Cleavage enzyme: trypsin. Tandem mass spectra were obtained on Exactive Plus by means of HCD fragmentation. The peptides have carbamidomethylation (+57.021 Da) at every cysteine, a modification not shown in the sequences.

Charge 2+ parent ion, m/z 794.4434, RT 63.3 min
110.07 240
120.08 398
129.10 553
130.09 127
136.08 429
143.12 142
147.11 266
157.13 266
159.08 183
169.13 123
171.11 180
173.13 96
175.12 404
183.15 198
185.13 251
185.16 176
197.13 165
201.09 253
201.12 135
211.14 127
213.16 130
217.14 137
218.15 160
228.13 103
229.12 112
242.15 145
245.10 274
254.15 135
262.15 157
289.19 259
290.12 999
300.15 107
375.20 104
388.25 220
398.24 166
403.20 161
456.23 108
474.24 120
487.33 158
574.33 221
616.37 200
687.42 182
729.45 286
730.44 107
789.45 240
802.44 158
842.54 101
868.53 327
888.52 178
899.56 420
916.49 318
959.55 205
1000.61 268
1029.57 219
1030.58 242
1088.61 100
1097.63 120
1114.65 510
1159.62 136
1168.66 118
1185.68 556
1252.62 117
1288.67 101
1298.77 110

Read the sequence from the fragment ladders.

The neutral mass of the precursor (m/z 794.4434, 2+) is 1586.872 Da.

Stepping through the y ions from the C-terminus, beginning from water plus a proton (19.018):
y1 147.11: +128.09 = K
y2 218.15: +71.04 = A
y3 289.19: +71.04 = A
y4 388.25: +99.06 = V
y5 487.33: +99.08 = V
y6 616.37: +129.04 = E
y7 729.45: +113.08 = L/I
y8 842.54: +113.09 = L/I
y9 899.56: +57.02 = G
y10 1000.61: +101.05 = T
y11 1114.65: +114.04 = N
y12 1185.68: +71.03 = A
y13 1298.77: +113.09 = L/I
Remainder from the last y ion to MH+: 289.11 = a gap (residues unknown)

b series, N-terminal residue first, counted from a proton (1.007):
b2 159.08: +158.07 = maybe A + S, or G + T; order not shown
b3 290.12: +131.04 = M
b4 403.20: +113.08 = L/I
b5 474.24: +71.04 = A

Combined: (158.07 Da)MLANTGLLEVVAAK. These steps give only the mass of each gap. Each L may be isoleucine.

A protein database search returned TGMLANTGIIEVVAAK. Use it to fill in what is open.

158.07 Da is TG, whose residues add up to 158.069.
Whole peptide: calculated 1586.870 Da, measured 1586.872.

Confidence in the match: 99%
Matched peaks:
m/z 147.11: y1 +K
m/z 218.15: y2 +A
m/z 289.19: y3 +A
m/z 388.25: y4 +V
m/z 487.33: y5 +V
m/z 616.37: y6 +E
m/z 729.45: y7 +I
m/z 842.54: y8 +I
m/z 899.56: y9 +G
m/z 1000.61: y10 +T
m/z 1114.65: y11 +N
m/z 1185.68: y12 +A
m/z 1298.77: y13 +L
m/z 159.08: b2 +TG
m/z 290.12: b3 +M
m/z 403.20: b4 +L
m/z 474.24: b5 +A
m/z 129.10: y1-H2O
m/z 130.09: y1-NH3
m/z 201.12: y2-NH3
m/z 1097.63: y11-NH3
m/z 1168.66: y12-NH3
m/z 456.23: b5-H2O
m/z 242.15: internal-VAA